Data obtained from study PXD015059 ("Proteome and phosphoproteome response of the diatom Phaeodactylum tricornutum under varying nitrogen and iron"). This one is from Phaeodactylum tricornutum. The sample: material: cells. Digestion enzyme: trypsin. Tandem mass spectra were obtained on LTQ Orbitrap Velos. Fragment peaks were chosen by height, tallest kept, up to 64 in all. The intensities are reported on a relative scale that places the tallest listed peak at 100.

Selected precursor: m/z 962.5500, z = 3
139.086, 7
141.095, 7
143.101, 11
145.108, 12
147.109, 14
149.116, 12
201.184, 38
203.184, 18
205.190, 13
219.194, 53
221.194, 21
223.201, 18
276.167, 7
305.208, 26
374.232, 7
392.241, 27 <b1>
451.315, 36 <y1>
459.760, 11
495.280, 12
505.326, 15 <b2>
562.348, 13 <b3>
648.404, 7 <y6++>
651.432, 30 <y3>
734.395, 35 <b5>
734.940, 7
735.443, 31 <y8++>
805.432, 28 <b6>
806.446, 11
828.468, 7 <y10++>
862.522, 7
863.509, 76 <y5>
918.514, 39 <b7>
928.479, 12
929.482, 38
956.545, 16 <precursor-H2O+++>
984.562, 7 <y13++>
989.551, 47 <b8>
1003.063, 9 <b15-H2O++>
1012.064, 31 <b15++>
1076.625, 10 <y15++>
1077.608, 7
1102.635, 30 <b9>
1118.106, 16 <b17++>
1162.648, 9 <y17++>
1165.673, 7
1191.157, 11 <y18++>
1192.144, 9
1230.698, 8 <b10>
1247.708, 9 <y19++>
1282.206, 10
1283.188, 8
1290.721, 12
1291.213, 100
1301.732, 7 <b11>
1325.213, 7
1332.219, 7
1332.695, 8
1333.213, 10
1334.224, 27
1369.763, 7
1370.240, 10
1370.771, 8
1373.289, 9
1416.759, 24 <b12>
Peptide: (itraq8)-SLGGDAIAIQADSSK(itraq8)PDSIK(itraq8)
Est. probability: 0.99
Other contenders: none close
Chemical formula: C104[13C]21H213N32[15N]3O41 | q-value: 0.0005 | Protein: 3-oxoacyl-[acyl-carrier-protein] reductase (FABG, B7G1R8) | Location: 55-74 | Taxon: Phaeodactylum tricornutum | Neutral mass: 2884.628 Da | Order taken from the database: G4-D5, P16-D17, S18-I19